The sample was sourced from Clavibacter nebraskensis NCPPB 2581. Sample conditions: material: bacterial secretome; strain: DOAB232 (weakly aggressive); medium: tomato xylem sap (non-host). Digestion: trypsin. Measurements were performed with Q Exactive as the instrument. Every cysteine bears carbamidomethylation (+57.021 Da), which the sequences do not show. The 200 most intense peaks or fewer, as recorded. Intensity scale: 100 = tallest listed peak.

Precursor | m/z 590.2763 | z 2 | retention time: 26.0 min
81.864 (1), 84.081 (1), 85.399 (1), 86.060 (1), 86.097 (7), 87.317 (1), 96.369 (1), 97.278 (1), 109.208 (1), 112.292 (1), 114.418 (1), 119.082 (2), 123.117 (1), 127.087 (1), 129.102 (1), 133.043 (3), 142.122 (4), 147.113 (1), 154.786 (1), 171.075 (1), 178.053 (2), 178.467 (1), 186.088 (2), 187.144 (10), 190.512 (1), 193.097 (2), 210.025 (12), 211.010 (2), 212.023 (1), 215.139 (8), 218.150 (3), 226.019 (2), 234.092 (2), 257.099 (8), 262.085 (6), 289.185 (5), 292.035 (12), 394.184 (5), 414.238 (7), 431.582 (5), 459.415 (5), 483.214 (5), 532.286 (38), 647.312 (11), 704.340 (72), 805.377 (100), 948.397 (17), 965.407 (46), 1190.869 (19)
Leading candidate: ITCTGDGWAAK [confident]
Formula: C50H78N14O17S
Calculated mass: 1178.5390 Da
Share of listed intensity explained: 78%
Cleavages seen: 8 of 10
Protein's organism: Clavibacter nebraskensis
Observed mass: 1178.538 Da
Order not fixed by the main ion series: I1-T2, G7-W8
Annotated peaks: 805.377: y8+ | 704.340: y7+ | 965.407: y9+ | 532.286: y5+ | 948.397: y9-NH3+ | 647.312: y6+ | 187.144: a2+ | 215.139: b2+ | 86.097: imm. L/I | 262.085: internal TC | 483.214: y9++ | 394.184: y8-H2O++ | 289.185: y3+ | 218.150: y2+ | 133.043: imm. C(cam) | 234.092: internal TC-CO | 147.113: y1+ | 129.102: y1-H2O+ | 84.081: imm. K-NH3